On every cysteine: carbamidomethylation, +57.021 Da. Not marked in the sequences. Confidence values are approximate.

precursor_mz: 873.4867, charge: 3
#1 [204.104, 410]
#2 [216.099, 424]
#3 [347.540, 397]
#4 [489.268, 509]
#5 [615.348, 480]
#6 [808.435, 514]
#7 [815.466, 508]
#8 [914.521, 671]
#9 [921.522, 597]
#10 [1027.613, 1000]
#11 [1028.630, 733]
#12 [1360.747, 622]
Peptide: HPYISPLINNNTNILVNVLNDLK (confidence 90%)
Mods: none
Chemical formula: C118H192N32O35
Monoisotopic mass: 2617.4228 Da
Mass error: +5.9 ppm
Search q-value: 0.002
Order taken from the database: H1-L7, N9-I14, N17-L19, N20-K23
Assigned peaks: y4+ = 489.268 | y7+ = 815.466 | y8+ = 914.521 | y9+ = 1027.613 | b7+ = 808.435 | b8+ = 921.522 | NT internal = 216.099

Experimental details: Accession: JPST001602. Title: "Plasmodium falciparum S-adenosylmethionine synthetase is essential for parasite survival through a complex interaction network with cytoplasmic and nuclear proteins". The sample was digested using trypsin. The peptide ions were fragmented by HCD.